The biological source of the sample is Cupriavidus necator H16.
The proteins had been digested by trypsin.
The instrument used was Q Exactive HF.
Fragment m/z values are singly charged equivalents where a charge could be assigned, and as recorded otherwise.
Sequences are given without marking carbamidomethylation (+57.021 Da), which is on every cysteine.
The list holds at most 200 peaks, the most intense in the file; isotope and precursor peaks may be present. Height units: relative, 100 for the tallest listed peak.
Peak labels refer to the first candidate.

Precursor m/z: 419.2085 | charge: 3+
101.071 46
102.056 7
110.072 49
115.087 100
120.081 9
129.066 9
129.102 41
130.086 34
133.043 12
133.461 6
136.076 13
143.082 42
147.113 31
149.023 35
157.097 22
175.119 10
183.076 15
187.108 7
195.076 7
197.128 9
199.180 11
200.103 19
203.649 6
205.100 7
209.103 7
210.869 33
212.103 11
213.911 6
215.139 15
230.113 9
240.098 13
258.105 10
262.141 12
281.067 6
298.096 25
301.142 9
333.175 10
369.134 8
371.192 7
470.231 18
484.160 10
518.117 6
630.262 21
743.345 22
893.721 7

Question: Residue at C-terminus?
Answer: The residue is lysine (K).

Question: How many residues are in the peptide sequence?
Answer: Its length is 11 residues.

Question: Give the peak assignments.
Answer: 147.113 y1, 262.141 y2, 333.175 y3, 470.231 y4, 630.262 y5, 743.345 y6, 143.082 b2, 129.102 y1-18, 130.086 y1-17, 115.087 a2, 200.103 internal-AQ, 209.103 internal-HA, 230.113 internal-QE-28, 240.098 internal-QE-18, 258.105 internal-QE, 298.096 internal-CH, 369.134 internal-CHA, 371.192 internal-QEL, 484.160 internal-CHAD, 101.071 Imm-Q, 102.056 Imm-E, 110.072 Imm-H, 133.043 Imm-C(cam)

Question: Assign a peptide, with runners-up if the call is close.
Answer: AAQELICHADK
Posterior probability: 0.99
Could also be: none

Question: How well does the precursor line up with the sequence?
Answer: Against the calculated m/z of 419.2082, the error is +0.8 ppm.